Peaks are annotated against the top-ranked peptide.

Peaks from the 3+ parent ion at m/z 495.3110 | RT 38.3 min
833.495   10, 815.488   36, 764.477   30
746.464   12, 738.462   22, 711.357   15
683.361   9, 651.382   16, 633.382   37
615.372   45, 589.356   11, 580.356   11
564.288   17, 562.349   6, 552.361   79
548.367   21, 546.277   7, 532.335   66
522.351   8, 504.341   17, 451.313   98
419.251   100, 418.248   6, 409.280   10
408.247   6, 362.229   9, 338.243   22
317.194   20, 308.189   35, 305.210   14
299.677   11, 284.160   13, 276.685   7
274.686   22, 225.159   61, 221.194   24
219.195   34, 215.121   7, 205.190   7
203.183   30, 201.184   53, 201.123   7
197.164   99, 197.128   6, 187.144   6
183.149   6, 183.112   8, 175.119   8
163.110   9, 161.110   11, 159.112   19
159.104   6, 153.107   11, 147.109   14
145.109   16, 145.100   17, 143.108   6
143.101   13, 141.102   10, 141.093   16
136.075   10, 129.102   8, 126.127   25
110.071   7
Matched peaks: {"y2 2+": 276.685, "tag ion": 305.210, "b1": 419.251, "y1": 451.313, "a2": 504.341, "b2": 532.335, "y2": 552.361, "b3-H2O": 615.372, "b3": 633.382, "y4": 738.462, "b4": 746.464, "b5-H2O": 815.488, "b5": 833.495}
Putative peptide: [iTRAQ8plex]-NITLSVTK[iTRAQ8plex], probability 0.90
Modified residues: an iTRAQ 8-plex tag on the N-terminus and an iTRAQ 8-plex tag on K8 | Calculated mass: 1482.9231 Da | Precursor mass error: -8.0 ppm | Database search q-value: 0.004 | Specificity: one end was not made by the enzyme | Order not shown by the fragments: none

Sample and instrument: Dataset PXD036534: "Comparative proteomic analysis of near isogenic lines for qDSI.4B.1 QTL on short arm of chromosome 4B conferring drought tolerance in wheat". The sample was taken from Triticum aestivum. Flag leaf protein extracted in SDS buffer, chloroform/methanol precipitated, trypsin digested, reduced/alkylated (TCEP/MMTS), iTRAQ 8-plex labelled and pooled; high-pH C18 fractionation into 12 fractions; nanoLC C18 on Q Exactive HF, data-dependent MS/MS. The sample: strain: near-isogenic line pair qDSI.4B.1-8; material: flag leaf; time: 7 days after anthesis; fraction: 8. The peptides come from proteins digested with trypsin. Instrument = Q Exactive HF.